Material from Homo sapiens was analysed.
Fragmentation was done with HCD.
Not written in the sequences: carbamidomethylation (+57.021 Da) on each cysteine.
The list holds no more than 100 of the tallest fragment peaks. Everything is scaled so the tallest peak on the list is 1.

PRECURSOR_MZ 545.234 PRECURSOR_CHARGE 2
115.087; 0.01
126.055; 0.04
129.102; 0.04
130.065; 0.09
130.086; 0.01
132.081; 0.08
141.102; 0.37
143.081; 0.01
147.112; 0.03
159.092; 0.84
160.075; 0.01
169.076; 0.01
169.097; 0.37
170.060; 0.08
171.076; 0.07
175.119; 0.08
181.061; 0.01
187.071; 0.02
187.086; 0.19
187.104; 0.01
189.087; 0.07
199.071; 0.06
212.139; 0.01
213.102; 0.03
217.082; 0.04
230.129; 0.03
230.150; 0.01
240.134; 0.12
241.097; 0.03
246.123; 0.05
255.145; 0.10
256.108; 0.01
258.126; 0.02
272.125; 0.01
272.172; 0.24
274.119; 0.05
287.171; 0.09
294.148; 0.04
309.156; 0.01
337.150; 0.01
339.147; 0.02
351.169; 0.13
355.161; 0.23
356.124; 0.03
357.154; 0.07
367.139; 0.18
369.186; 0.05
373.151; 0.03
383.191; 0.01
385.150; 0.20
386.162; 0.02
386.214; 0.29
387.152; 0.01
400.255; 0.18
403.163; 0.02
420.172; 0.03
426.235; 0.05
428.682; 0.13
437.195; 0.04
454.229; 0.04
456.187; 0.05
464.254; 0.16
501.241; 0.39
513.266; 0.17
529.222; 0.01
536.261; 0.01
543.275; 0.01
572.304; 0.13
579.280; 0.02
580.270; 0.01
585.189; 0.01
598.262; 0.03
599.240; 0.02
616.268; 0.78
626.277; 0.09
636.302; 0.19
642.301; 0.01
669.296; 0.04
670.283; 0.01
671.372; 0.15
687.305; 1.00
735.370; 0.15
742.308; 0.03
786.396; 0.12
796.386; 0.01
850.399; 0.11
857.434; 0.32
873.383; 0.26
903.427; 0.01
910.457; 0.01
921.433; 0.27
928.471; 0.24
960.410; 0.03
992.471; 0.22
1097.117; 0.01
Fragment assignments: {"y(1) +R": 175.12, "y(2) +P": 272.17, "y(3) +N": 386.21, "y(4) +D": 501.24, "y(5) +D": 616.27, "y(6) +A": 687.31, "y(7) +W": 873.38, "y(7)^2+": 437.20, "y(8) +S": 960.41, "b(2) +ES": 217.08, "b(3) +W": 403.16, "y(2)-17": 255.15, "y(3)-17": 369.19, "y(5)-18": 598.26, "y(5)-17": 599.24, "y(6)-18": 669.30, "y(6)-17": 670.28, "y(7)-17^2+": 428.68, "b(2)-18": 199.07, "b(3)-18": 385.15, "b(4)-18": 456.19, "a(2)": 189.09, "int. AD": 187.07, "int. SW-28": 246.12, "int. SW-18": 256.11, "int. SW": 274.12, "int. WAD": 373.15, "W immonium": 159.09}
Putative peptide: ESWADDNPR (firm, 99%)
Share of listed intensity explained: 48%
Bonds covered: 8 of 8
Source protein: Sialic acid-binding Ig-like lectin 7 (SIGLEC7, Q9Y286)
Residues: 412-420
Taxon: Homo sapiens
Measured neutral mass: 1088.453 Da
Likely interfering peptide: PAADVGDIGM[Oxidation]K, 2+, precursor 545.26. Ions: y(1) 147.11, b(2) 169.10, b(3) 240.13, y(2) 294.15, y(3) 351.17, b(4) 355.16, b(5) 454.23, y(4) 464.25, y(5) 579.28, b(7) 626.28, y(6) 636.30, y(7) 735.37, b(9) 796.39, y(8) 850.40, y(9) 921.43, y(10) 992.47